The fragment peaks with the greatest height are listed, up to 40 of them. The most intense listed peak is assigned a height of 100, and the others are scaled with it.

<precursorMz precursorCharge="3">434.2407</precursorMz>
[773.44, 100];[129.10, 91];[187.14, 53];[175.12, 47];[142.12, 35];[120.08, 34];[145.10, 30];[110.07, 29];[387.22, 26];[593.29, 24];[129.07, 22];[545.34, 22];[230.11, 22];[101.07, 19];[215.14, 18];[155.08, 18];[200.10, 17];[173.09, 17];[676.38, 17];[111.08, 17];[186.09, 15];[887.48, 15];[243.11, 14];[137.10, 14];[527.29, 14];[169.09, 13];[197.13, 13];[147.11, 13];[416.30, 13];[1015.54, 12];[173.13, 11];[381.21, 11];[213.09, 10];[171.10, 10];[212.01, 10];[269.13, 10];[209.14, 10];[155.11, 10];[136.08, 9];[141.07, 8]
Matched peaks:
y6+	773.44
a2+	187.14
y1+	175.12
y6++	387.22
y4+	545.34
int. TAG	230.11
b2+	215.14
int. AGA	200.10
y5+	676.38
y7+	887.48
int. GAN	243.11
b2-H2O+	197.13
y3+	416.30
y9+	1015.54
Top hit: ITAGANPMEIKR, 0.99
Precursor error: +2.6 ppm
Bonds covered: 8 of 11
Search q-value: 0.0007
Protein: Chaperonin GroEL (groEL, A0A0K2G9S5)
Position in protein: 106-117
Termini: one end was not made by the enzyme
Residues the ladder does not order: I1-T2, G4-A5, I10-K11

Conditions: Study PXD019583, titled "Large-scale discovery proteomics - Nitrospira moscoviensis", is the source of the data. Sample from Nitrospira moscoviensis. Experimental condition: strain: M-1; genome: NZ_CP011801.1; material: cells; medium: NOB mineral salts medium with nitrite; setting: membrane bioreactor, steady state; extract: membrane protein fraction (DDM solubilised). Digestion: trypsin. The data come from Q Exactive.